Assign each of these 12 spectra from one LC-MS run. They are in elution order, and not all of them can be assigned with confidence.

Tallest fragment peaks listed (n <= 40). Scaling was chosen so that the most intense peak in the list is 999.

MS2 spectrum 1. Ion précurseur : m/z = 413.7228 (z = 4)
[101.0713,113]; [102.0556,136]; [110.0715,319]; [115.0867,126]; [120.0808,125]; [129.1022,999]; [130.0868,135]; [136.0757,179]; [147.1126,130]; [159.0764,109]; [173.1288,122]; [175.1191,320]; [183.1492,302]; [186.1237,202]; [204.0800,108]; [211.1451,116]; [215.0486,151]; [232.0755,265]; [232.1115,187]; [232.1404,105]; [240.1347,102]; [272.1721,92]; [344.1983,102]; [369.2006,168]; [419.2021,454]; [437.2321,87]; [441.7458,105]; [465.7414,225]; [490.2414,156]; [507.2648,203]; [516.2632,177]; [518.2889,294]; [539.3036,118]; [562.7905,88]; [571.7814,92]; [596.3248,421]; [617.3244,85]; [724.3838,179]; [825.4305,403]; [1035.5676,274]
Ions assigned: 175.1191 -> y1, 232.1404 -> y2, 369.2006 -> y3, 539.3036 -> y5, 596.3248 -> y6, 724.3838 -> y7, 825.4305 -> y8, 1035.5676 -> y10, 518.2889 -> y10^2+, 232.0755 -> b2, 204.0800 -> a2, 101.0713 -> immonium Q, 110.0715 -> immonium H
Call: AC(cam)VTGKPITQGGIHGR - 99%
PTMs: carbamidomethylation on C2; Theoretical neutral mass: 1650.8624 Da; Share of listed intensity explained: 38%; From protein: glutamate dehydrogenase [NAD(P)(+)] (DPMN_024306, A0A9D4LPJ0); Location: 238-253

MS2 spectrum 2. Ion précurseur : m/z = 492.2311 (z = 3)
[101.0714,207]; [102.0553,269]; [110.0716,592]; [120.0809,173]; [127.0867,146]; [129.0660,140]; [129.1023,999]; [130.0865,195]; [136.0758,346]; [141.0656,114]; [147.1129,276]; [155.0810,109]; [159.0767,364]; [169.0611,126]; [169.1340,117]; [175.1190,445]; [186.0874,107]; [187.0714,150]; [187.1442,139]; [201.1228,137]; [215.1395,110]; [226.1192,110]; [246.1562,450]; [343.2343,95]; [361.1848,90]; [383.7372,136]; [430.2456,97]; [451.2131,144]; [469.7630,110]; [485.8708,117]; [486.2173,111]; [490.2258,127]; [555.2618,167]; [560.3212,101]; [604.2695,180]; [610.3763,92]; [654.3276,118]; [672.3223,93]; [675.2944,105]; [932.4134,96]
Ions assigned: 175.1190 -> y1, 246.1562 -> y2, 361.1848 -> y3, 490.2258 -> y4, 604.2695 -> y5, 932.4134 -> y8, 187.0714 -> b2, 672.3223 -> b6, 169.0611 -> b2-H2O, 159.0767 -> a2, 101.0714 -> immonium Q, 102.0553 -> immonium E
Call: DADKLEQANEDAR - 99%
PTMs: none; Theoretical neutral mass: 1473.6696 Da; Share of listed intensity explained: 33%; From protein: Trafficking protein particle complex subunit 5 (DPMN_048642, A0A9D4DBZ2); Location: 78-90

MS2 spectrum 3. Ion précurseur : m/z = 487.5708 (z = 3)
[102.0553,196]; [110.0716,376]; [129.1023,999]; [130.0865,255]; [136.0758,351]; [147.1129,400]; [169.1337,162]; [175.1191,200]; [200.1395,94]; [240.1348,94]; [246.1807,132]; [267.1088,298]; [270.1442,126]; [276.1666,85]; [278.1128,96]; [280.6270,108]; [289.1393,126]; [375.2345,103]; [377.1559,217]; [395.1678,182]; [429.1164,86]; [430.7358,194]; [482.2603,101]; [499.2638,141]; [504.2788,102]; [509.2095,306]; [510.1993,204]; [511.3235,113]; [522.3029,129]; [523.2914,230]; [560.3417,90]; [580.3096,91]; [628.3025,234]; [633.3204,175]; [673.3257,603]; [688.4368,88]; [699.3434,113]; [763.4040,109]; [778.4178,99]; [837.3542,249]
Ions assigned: 175.1191 -> y1, 276.1666 -> y2, 375.2345 -> y3, 504.2788 -> y4, 633.3204 -> y5, 499.2638 -> b4, 628.3025 -> b5, 699.3434 -> b6, 102.0553 -> immonium E
Call: RQVDEAEEEVTR - 90%
PTMs: none; Theoretical neutral mass: 1459.6903 Da; Share of listed intensity explained: 17%; From protein: Myosin motor domain-containing protein (DPMN_026642, A0A9D4RDQ0); Location: 1777-1788

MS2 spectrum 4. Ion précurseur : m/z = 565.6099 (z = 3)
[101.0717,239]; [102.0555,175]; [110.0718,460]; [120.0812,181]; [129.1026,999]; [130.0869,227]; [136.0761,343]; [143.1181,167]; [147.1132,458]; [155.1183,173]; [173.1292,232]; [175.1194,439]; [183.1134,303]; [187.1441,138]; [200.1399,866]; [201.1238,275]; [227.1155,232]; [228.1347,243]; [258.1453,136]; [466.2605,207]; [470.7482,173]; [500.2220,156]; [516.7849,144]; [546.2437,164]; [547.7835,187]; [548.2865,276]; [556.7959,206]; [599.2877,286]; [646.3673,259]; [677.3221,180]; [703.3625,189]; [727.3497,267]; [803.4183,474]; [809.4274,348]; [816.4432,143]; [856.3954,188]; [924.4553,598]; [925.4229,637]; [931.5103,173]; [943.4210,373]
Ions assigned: 175.1194 -> y1, 646.3673 -> y5, 809.4274 -> y6, 924.4553 -> y7, 547.7835 -> y9^2+, 677.3221 -> y12^2+, 228.1347 -> b2, 200.1399 -> a2, 101.0717 -> immonium Q, 136.0761 -> immonium Y
Call: NLNSGDGIDYSQQKR - 99%
PTMs: none; Theoretical neutral mass: 1693.8020 Da; Share of listed intensity explained: 31%; From protein: Uncharacterized protein (DPMN_046564, A0A9D4D832); Location: 192-206

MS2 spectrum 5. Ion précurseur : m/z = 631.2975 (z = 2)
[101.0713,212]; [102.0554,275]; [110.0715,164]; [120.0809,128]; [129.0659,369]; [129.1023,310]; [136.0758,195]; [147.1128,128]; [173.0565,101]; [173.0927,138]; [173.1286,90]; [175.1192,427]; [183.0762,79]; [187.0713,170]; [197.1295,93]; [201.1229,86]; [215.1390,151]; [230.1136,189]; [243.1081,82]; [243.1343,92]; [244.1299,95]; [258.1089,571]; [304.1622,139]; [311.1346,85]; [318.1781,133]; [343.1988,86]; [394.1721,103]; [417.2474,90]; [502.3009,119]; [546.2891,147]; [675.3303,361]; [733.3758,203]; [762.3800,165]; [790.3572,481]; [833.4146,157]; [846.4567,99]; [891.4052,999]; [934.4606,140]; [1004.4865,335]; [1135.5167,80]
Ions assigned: 175.1192 -> y1, 304.1622 -> y2, 417.2474 -> y3, 546.2891 -> y4, 675.3303 -> y5, 790.3572 -> y6, 891.4052 -> y7, 1004.4865 -> y8, 129.0659 -> b2, 258.1089 -> b3, 101.0713 -> a2, 230.1136 -> a3, 187.0713 -> internal GE, 197.1295 -> internal LT-H2O, 215.1390 -> internal LT, 243.1343 -> internal EL, 102.0554 -> immonium E
Call: AGELTDEEIER - 99%
PTMs: none; Theoretical neutral mass: 1260.5834 Da; Share of listed intensity explained: 63%; From protein: Small ribosomal subunit protein uS13 (DPMN_152535, A0A9D4FJ26); Location: 56-66

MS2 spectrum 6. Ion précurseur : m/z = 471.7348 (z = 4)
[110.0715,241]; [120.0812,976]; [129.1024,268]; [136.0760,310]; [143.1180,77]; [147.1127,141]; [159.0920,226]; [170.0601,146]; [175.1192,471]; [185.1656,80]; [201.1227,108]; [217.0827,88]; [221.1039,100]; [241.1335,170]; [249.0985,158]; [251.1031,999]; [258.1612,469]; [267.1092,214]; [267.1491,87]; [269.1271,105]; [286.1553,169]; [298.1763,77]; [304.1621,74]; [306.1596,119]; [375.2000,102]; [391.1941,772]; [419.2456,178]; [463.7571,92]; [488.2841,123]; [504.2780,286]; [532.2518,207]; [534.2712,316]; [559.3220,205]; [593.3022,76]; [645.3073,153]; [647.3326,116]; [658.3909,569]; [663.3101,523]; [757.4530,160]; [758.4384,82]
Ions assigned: 175.1192 -> y1, 304.1621 -> y2, 391.1941 -> y3, 504.2780 -> y4, 267.1092 -> b2, 249.0985 -> b2-H2O, 110.0715 -> immonium H, 120.0812 -> immonium F, 136.0760 -> immonium Y
Call: EHGVDAIHPGYGFLSER - 90%
PTMs: none; Theoretical neutral mass: 1882.8962 Da; Share of listed intensity explained: 36%; From protein: Pyruvate carboxylase (DPMN_097245, A0A9D4LCL5); Location: 127-143

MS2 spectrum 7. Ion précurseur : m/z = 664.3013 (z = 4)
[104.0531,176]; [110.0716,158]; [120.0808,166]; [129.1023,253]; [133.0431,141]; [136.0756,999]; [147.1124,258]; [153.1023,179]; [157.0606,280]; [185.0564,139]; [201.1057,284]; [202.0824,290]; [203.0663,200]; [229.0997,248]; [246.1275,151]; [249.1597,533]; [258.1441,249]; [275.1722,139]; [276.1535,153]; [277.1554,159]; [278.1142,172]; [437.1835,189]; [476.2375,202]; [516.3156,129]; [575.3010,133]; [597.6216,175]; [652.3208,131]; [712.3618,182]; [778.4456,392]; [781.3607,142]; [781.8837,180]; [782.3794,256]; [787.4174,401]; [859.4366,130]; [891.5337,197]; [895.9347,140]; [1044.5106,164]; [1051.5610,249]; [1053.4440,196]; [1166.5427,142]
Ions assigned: 147.1124 -> y1, 1053.4440 -> y8, 652.3208 -> b6, 781.3607 -> b7, 129.1023 -> y1-H2O, 104.0531 -> immonium M, 110.0716 -> immonium H, 133.0431 -> immonium C(cam), 136.0756 -> immonium Y
Call: MVHNGIEYGDMQLIC(cam)ESYHVMK - 60%

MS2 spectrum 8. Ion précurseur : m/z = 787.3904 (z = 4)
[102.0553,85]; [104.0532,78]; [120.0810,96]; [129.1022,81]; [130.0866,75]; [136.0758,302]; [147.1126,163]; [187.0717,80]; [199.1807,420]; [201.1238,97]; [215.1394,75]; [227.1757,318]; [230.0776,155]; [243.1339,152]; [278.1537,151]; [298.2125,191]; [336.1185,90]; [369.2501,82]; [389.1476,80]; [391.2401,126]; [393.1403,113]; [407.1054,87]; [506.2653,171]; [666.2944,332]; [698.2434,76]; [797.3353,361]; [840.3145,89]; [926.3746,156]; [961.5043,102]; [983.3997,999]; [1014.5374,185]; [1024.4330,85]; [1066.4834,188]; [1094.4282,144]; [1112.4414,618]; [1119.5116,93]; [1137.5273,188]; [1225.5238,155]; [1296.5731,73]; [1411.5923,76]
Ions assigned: 147.1126 -> y1, 391.2401 -> y3, 961.5043 -> y8, 506.2653 -> y13^3+, 230.0776 -> b2, 393.1403 -> b3, 129.1022 -> y1-H2O, 130.0866 -> y1-NH3, 102.0553 -> immonium E, 104.0532 -> immonium M, 136.0758 -> immonium Y
Call: DNYVPEISLLEQNDVIEVDPDTKEMLK - 60%

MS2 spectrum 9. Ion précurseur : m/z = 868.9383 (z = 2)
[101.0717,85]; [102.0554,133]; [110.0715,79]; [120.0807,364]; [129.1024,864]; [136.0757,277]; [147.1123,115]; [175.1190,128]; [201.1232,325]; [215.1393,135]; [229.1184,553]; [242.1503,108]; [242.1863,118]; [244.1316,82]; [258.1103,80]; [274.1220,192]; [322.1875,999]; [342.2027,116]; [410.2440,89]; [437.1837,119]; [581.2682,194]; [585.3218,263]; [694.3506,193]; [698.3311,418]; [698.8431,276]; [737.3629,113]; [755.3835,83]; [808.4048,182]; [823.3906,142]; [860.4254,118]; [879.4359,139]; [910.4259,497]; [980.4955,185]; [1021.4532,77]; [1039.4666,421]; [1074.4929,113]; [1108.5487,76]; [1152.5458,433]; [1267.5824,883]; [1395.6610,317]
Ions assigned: 175.1190 -> y1, 322.1875 -> y2, 581.2682 -> y5, 694.3506 -> y6, 823.3906 -> y7, 910.4259 -> y8, 1039.4666 -> y9, 1152.5458 -> y10, 1267.5824 -> y11, 1395.6610 -> y12, 698.3311 -> y12^2+, 229.1184 -> b2, 342.2027 -> b3, 585.3218 -> b5, 1021.4532 -> y9-H2O, 201.1232 -> a2, 860.4254 -> p-NH3^2+, 242.1863 -> internal IK, 102.0554 -> immonium E, 120.0807 -> immonium F
Call: DLIKDLESELSGDFR - 99%
PTMs: none; Theoretical neutral mass: 1735.8628 Da; Share of listed intensity explained: 66%; From protein: Annexin (DPMN_036687, A0A9D4RP24); Location: 63-77

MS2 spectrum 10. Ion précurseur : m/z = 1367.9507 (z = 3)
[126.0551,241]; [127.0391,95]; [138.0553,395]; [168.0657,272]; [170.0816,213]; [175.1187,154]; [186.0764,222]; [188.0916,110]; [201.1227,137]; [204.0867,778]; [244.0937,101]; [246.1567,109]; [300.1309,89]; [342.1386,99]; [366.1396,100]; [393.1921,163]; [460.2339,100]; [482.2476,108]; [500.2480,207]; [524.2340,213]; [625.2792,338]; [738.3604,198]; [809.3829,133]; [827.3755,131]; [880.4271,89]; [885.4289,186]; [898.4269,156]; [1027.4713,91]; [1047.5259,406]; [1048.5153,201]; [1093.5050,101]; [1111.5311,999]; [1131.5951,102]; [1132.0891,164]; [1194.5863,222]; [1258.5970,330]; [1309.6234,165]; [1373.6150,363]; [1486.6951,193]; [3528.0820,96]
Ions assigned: 175.1187 -> y1, 246.1567 -> y2, 393.1921 -> y3, 524.2340 -> y4, 625.2792 -> y5, 738.3604 -> y6, 885.4289 -> y7, 1111.5311 -> y9, 1258.5970 -> y10, 1373.6150 -> y11, 1486.6951 -> y12, 201.1227 -> b2, 500.2480 -> b5, 827.3755 -> b8, 898.4269 -> b9, 1027.4713 -> b10, 460.2339 -> y4-CH4SO, 1047.5259 -> y9-CH4SO, 1093.5050 -> y9-H2O, 1309.6234 -> y11-CH4SO, 809.3829 -> b8-H2O, 880.4271 -> b9-H2O, 244.0937 -> internal QD, 300.1309 -> internal GQN
Call: SLGQNPTEAELQDM(ox)INEVDADGNGTIDFPEFLTMM(ox)AR - 85%; alternatively SLGQNPTEAELQDM(ox)INEVDADGNGTIDFPEFLTM(ox)MAR - 5%
Localization is not certain.
PTMs: oxidation on M14 and oxidation on M35; Theoretical neutral mass: 4100.8289 Da; Share of listed intensity explained: 60%

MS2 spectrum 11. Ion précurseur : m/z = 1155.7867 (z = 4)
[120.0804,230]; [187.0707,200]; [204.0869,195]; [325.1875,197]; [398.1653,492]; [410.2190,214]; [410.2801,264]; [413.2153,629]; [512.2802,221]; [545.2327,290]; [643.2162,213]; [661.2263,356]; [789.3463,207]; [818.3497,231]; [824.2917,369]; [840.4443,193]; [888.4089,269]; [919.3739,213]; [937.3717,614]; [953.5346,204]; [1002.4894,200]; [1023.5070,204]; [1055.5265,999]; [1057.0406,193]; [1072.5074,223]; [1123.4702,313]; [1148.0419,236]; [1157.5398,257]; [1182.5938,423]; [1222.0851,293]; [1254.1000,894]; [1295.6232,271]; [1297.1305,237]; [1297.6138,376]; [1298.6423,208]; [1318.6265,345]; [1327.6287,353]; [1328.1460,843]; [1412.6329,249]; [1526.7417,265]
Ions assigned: 413.2153 -> y3, 512.2802 -> y4, 840.4443 -> y7, 953.5346 -> y8, 1182.5938 -> y11, 1297.6138 -> y12, 1412.6329 -> y13, 1055.5265 -> y19^2+, 1148.0419 -> y21^2+, 1254.1000 -> y23^2+, 1327.6287 -> y24^2+, 187.0707 -> b2, 661.2263 -> b6, 824.2917 -> b7, 937.3717 -> b8, 1123.4702 -> b9, 1318.6265 -> y24-H2O^2+, 643.2162 -> b6-H2O, 919.3739 -> b8-H2O, 325.1875 -> internal PLN, 398.1653 -> internal PDGQ, 120.0804 -> immonium F
Call: GETDEEYIWC(cam)IEQTLVFPDGQPLNM(ox)ILDDGGDLTNLVHEK - 90%
PTMs: carbamidomethylation on C10 and oxidation on M25; Theoretical neutral mass: 4619.1360 Da; Share of listed intensity explained: 63%; From protein: Adenosylhomocysteinase (DPMN_193102, A0A9D3Y3L3); Location: 104-143

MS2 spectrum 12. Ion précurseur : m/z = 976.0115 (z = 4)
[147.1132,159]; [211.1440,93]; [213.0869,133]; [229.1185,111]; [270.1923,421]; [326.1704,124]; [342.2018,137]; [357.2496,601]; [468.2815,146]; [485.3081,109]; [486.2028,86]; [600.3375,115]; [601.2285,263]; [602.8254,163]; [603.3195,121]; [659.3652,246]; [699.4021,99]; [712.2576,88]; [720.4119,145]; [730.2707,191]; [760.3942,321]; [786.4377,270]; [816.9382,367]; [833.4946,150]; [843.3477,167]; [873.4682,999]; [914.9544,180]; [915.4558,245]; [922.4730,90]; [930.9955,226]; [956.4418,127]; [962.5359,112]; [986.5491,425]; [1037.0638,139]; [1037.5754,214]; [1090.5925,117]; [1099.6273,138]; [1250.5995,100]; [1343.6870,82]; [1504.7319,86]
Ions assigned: 147.1132 -> y1, 357.2496 -> y3, 485.3081 -> y4, 600.3375 -> y5, 699.4021 -> y6, 786.4377 -> y7, 873.4682 -> y8, 986.5491 -> y9, 1099.6273 -> y10, 1343.6870 -> y12, 914.9544 -> y16^2+, 270.1923 -> b2, 720.4119 -> b6, 833.4946 -> b7, 962.5359 -> b8, 1090.5925 -> b9, 602.8254 -> b10^2+, 659.3652 -> b11^2+, 760.3942 -> b13^2+, 816.9382 -> b14^2+, 930.9955 -> b16^2+, 1037.0638 -> b18^2+, 468.2815 -> y4-NH3, 922.4730 -> b16-NH3^2+, 211.1440 -> internal LP, 213.0869 -> internal PD, 229.1185 -> internal DL, 326.1704 -> internal PDL, 342.2018 -> internal DLI, 486.2028 -> internal PDLC(cam), 601.2285 -> internal PDLC(cam)D, 730.2707 -> internal PDLC(cam)DE, 915.4558 -> y16^2+ M+1
Call: RLPPQQIEQNLSDLIDLVPDLC(cam)DELLSSVDQPLK - 99%
PTMs: carbamidomethylation on C22; Theoretical neutral mass: 3900.0190 Da; Share of listed intensity explained: 89%; From protein: F-actin-capping protein subunit beta (DPMN_120165, A0A9D4GMS8); Location: 15-48

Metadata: The sample was prepared from Dreissena rostriformis bugensis. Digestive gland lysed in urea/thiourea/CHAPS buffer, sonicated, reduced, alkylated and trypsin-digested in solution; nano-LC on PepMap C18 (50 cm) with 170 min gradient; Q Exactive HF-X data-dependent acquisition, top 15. Sample details: material: digestive gland. enzyme=trypsin. Instrument = Q Exactive HF-X.